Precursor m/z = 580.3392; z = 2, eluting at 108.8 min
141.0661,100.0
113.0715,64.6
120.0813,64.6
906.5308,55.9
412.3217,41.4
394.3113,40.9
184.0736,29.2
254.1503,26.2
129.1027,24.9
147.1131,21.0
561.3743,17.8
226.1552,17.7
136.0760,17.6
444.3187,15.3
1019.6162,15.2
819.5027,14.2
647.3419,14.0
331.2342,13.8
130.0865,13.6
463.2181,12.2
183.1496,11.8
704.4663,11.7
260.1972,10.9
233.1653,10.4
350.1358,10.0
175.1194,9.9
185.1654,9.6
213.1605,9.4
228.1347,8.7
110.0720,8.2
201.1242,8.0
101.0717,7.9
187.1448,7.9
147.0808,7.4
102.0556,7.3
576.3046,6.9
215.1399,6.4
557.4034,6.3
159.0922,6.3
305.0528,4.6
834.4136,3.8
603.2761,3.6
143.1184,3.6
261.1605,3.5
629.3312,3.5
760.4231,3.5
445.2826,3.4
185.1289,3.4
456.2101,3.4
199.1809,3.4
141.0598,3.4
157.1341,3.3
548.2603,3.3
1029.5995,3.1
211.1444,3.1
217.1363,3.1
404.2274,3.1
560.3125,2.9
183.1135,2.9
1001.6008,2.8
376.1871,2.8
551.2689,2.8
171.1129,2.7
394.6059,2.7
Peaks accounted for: 113.0715 -> a1; 120.0813 -> imm F; 129.1027 -> y1-H2O; 130.0865 -> y1-NH3; 141.0661 -> b1; 147.1131 -> y1; 157.1341 -> int. LA-CO; 183.1135 -> int. LS-H2O; 185.1289 -> int. LA; 201.1242 -> int. LS; 226.1552 -> a2; 233.1653 -> int. FI-CO; 254.1503 -> b2; 260.1972 -> y2; 261.1605 -> int. FI; 331.2342 -> y3; 350.1358 -> int. SDF; 376.1871 -> int. DFI; 444.3187 -> y4; 445.2826 -> int. FILA; 456.2101 -> b4; 463.2181 -> int. LSDF; 557.4034 -> y5; 603.2761 -> b5; 704.4663 -> y6; 819.5027 -> y7; 906.5308 -> y8; 1001.6008 -> y9-H2O; 1019.6162 -> y9
Interpretation: (carb)-PLSDFILALK, probability 0.99
Molecular formula: C55H90N12O15; Theoretical neutral mass: 1158.6649 Da; Error: -0.9 ppm; From protein: Mitochondrial chaperone BCS1 (BCS1L, Q9Y276); Residues: 2-11; Taxon: Homo sapiens; Precursor neutral mass: 1158.664 Da; Residues the ladder does not order: none

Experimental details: Taxonomy: Homo sapiens. Sample details: material: bladder tissue; method: LC-MS/MS, Q Exactive HF. Enzyme: trypsin. Ions fragmented via HCD.